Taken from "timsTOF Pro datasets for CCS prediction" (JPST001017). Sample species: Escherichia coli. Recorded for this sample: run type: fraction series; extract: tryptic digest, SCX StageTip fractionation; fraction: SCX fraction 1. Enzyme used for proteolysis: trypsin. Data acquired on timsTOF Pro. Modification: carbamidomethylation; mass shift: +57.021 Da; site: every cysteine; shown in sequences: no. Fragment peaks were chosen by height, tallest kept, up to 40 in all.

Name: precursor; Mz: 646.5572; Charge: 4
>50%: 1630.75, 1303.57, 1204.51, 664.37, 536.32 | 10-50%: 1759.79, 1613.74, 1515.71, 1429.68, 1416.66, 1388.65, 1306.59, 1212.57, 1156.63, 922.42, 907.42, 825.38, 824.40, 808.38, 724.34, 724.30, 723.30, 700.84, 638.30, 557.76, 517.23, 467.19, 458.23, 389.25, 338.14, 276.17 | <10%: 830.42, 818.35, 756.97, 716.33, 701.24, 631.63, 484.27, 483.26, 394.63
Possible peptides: {"AEHEQQAIHCVLVDECQFLTR": "99%"}
Modified residues: only the fixed ones
Molecular formula: C109H171N33O36S2
Precursor error: -0.3 ppm
Intensity explained: 66%
Bond coverage: 14 of 20
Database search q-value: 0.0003
Protein: Thymidine kinase (tdk, P0A3L9)
Species: Escherichia coli
Measured neutral mass: 2582.200 Da
Stretches of unproven order: A1-H3, A7-I8, H9-C10, T20-R21
Fragment assignments: y2 = 276.17 | b3 = 338.14 | y3 = 389.25 | b4 = 467.19 | y4 = 536.32 | y5 = 664.37 | b6 = 723.30 | y6 = 824.40 | b8 = 907.42 | b10 = 1204.51 | b11 = 1303.57 | b12 = 1416.66 | b13 = 1515.71 | b14-NH3 = 1613.74 | b14 = 1630.75 | b15 = 1759.79